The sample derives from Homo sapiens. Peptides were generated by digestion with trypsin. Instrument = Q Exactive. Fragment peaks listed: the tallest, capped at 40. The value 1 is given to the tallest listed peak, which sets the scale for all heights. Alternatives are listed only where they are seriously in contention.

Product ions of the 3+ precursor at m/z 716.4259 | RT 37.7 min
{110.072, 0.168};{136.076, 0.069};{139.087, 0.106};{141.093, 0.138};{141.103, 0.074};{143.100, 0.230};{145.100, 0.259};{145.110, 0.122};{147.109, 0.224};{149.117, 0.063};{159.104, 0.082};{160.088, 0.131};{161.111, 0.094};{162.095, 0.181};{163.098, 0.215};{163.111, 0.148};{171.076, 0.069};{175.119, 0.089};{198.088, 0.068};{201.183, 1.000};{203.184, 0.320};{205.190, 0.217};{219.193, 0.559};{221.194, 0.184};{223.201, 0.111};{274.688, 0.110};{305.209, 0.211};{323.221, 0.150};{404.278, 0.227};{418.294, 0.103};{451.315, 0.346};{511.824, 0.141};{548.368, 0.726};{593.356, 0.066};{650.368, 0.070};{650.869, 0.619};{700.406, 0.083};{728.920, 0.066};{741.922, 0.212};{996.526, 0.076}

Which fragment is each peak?
y1 (451.315); y2 (548.368); y2^2+ (274.688); b1 (404.278); b4^2+ (511.824); b5^2+ (593.356); b6^2+ (650.869); b7^2+ (700.406); b8-H2O^2+ (741.922); Y immonium (136.076); cleaved tag (305.209)

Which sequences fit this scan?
{"(itraq8)-VK(itraq8)GEYDVTVPK(itraq8)": 0.90}

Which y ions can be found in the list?
y1 and y2.